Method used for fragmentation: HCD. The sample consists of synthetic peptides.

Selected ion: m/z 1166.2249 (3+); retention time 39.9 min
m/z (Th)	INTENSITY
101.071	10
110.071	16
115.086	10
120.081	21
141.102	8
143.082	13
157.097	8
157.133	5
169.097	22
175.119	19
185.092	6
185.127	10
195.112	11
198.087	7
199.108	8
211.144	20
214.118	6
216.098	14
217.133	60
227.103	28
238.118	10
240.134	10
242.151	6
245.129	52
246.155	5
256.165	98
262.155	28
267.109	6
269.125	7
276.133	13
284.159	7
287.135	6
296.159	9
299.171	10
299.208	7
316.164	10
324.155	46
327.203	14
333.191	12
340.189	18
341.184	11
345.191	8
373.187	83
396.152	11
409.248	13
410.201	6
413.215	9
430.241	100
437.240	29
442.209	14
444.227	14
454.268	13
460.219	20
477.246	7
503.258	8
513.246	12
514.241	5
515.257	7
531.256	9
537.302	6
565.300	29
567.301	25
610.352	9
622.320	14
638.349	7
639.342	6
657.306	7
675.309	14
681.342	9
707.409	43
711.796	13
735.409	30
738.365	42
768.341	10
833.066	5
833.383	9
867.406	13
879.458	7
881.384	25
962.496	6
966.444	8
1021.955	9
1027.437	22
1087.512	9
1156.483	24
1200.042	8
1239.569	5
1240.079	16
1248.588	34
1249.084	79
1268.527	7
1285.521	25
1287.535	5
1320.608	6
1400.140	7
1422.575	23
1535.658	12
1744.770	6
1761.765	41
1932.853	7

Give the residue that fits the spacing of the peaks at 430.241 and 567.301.
The gap equals 137.060 and corresponds to histidine (H), which has a residue mass of 137.059.

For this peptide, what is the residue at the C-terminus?
Residue: arginine (R).

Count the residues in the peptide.
A total of 33 residues.

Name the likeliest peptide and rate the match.
AAIAPFQSAGSPPELQGLPELHEEC(+57.02)EGNHPSAR - very high

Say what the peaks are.
101.071	imm(Q)
110.071	imm(H)
115.086	a(2)
120.081	imm(F)
141.102	int. AP-CO
143.082	b(2)
157.097	int. SP-CO
157.133	int. AI-CO
169.097	int. AP
175.119	y(1)
185.092	int. SP
185.127	int. AI
195.112	int. PP
198.087	int. QS-H2O
199.108	int. PE-CO
211.144	int. LP
216.098	int. QS
217.133	int. PF-CO
227.103	int. PE
242.151	int. LQ
245.129	int. PF
246.155	y(2)
256.165	b(3)
267.109	int. HE
269.125	int. QSA-H2O
276.133	int. FQ
287.135	int. QSA
299.171	int. LQG
299.208	a(4)
316.164	y(3)-NH3
324.155	int. PPE
327.203	b(4)
333.191	y(3)
340.189	int. PEL
373.187	int. PFQ
396.152	int. HEE
413.215	y(4)-NH3
430.241	y(4)
437.240	int. PPEL
444.227	int. APFQ
460.219	int. PFQS
477.246	int. PELH
531.256	int. PFQSA
565.300	int. PPELQ
567.301	y(5)
622.320	int. PPELQG
638.349	int. PELQGL
681.342	y(6)
711.796	y(12) 2+
738.365	y(7)
768.341	y(13) 2+
867.406	y(8)
881.384	y(15) 2+
966.444	y(17) 2+
1021.955	y(18)-NH3 2+
1027.437	y(9)
1156.483	y(10)
1200.042	y(21) 2+
1239.569	y(22)-H2O 2+
1240.079	y(22)-NH3 2+
1248.588	y(22) 2+
1249.084	y(22) 2+ isotope
1285.521	y(11)
1320.608	y(24) 2+
1400.140	b(27)-NH3 2+
1422.575	y(12)
1535.658	y(13)
1761.765	y(15)